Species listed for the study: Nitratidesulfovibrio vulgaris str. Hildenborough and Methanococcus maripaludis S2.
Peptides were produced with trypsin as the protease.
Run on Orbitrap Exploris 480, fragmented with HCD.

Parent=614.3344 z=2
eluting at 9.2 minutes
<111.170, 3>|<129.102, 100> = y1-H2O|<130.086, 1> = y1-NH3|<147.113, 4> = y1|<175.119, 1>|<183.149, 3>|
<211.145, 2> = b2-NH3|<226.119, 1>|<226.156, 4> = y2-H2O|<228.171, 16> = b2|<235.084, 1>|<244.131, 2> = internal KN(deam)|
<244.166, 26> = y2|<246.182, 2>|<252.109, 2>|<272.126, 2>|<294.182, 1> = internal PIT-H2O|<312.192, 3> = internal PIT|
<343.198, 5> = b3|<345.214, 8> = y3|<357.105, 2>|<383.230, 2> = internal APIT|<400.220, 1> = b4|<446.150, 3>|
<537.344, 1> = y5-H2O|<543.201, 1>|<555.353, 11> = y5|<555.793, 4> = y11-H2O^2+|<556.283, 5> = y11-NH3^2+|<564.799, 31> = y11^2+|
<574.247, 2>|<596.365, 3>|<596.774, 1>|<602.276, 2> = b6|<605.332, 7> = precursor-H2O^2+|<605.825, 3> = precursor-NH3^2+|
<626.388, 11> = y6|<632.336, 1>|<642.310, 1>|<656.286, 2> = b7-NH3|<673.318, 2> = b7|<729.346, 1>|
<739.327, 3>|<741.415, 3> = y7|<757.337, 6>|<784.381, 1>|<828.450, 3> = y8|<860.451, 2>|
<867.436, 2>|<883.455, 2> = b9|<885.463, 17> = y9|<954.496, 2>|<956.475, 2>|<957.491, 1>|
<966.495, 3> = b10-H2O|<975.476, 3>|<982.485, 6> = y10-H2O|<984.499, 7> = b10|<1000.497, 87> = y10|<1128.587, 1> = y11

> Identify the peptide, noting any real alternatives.
VKN(deam)GSDAPITPK
Assignment confidence: 0.99